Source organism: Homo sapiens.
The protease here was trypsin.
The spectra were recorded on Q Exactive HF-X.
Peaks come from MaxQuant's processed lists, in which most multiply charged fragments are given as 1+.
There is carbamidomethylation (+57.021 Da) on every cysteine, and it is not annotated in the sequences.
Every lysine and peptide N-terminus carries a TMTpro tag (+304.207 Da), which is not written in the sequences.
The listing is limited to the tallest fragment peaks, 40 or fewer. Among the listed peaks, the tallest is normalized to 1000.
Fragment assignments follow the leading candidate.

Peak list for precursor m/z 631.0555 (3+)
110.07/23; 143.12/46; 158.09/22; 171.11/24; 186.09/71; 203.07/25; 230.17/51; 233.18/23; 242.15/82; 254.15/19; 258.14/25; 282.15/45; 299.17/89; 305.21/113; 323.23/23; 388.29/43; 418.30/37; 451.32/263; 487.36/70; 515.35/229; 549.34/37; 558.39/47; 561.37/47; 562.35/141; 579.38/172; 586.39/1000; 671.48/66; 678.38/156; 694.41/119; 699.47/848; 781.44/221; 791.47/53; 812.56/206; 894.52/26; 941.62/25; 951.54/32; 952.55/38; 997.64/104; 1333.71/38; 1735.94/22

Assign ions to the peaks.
{"451.32": "y1", "579.38": "y2", "694.41": "y3", "781.44": "y4", "894.52": "y5", "951.54": "y6", "515.35": "b2", "586.39": "b3", "699.47": "b4", "812.56": "b5", "997.64": "b7", "561.37": "y2-H2O", "562.35": "y2-NH3", "487.36": "a2", "558.39": "a3", "671.48": "a4", "143.12": "internal GL-CO", "158.09": "internal QG-CO", "171.11": "internal GL", "186.09": "internal QG", "203.07": "internal SD", "242.15": "internal LQ", "258.14": "internal GLS", "299.17": "internal LQG", "305.21": "intact tag", "952.55": "y6 M+1"}

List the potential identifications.
PIAILQGLSDQK
Certainty: secure

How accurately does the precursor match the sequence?
The theoretical m/z is 631.0551, which gives an error of +0.6 ppm.

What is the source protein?
Titin (TTN, Q8WZ42), residues 2355 to 2366.